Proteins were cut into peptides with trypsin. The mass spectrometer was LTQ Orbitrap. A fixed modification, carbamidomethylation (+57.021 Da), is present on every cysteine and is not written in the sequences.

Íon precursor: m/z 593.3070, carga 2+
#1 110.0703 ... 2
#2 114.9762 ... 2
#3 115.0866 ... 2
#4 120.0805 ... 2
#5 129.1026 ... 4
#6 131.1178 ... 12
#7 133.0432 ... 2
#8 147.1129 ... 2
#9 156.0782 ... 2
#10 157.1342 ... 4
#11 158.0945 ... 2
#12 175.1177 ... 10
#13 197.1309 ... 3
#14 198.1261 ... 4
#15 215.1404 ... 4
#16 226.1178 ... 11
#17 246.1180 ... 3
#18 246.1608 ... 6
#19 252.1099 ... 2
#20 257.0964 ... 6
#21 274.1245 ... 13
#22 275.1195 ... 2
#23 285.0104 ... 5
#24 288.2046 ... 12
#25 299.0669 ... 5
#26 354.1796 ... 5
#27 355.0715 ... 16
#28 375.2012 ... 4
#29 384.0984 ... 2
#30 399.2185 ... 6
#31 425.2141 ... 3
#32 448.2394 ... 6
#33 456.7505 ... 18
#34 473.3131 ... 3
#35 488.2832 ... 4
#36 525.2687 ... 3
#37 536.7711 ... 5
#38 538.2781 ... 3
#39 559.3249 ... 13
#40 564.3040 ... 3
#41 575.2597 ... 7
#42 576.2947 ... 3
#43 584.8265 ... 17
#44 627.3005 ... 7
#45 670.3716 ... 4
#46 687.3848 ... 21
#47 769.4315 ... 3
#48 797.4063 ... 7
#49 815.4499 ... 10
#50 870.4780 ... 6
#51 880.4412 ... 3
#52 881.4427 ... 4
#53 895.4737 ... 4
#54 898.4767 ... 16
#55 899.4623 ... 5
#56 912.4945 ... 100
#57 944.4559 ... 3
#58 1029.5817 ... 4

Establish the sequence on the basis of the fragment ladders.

Since the precursor at m/z 593.3070 has charge 2+, its neutral mass is 1184.599 Da.

y ions, from the C-terminus, starting at water plus a proton (19.018):
y1 175.1177: +156.0999 = R
y2 246.1608: +71.0431 = A
y3 375.2012: +129.0404 = E
y4 488.2832: +113.0820 = L/I
y5 559.3249: +71.0417 = A
y6 687.3848: +128.0599 = Q
y7 815.4499: +128.0651 = Q
y8 912.4945: +97.0446 = P
Last y ion to whole peptide (MH+): 273.11 = a gap that may be C(+57.02) + L/I, or S + W (this step gives no order)

b ions, from the N-terminus, starting at a proton (1.007):
b2 274.1245: +273.1172 = a gap that may be C(+57.02) + L/I, or S + W (this step gives no order)
b 627.3005: +353.1760 = a gap, left open

What the steps support is [273.1172]PQQALEAR; they leave the rest open. Each L may be isoleucine.

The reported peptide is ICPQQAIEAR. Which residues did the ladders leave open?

- IC[Carbamidomethyl]: calculated 273.115, observed 273.1172
Total: 1184.597 Da calculated, 1184.599 Da from the precursor.

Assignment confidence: secure, 99%
Fragment assignments:
175.1177 y1+
246.1608 y2+
375.2012 y3+
488.2832 y4+
559.3249 y5+
687.3848 y6+
815.4499 y7+
912.4945 y8+
456.7505 y8++
536.7711 y9++
274.1245 b2+
627.3005 b5+
158.0945 y1-NH3+
399.2185 y7-H2O++
895.4737 y8-NH3+
448.2394 y8-NH3++
354.1796 internal-PQQ
133.0432 immonium C(cam)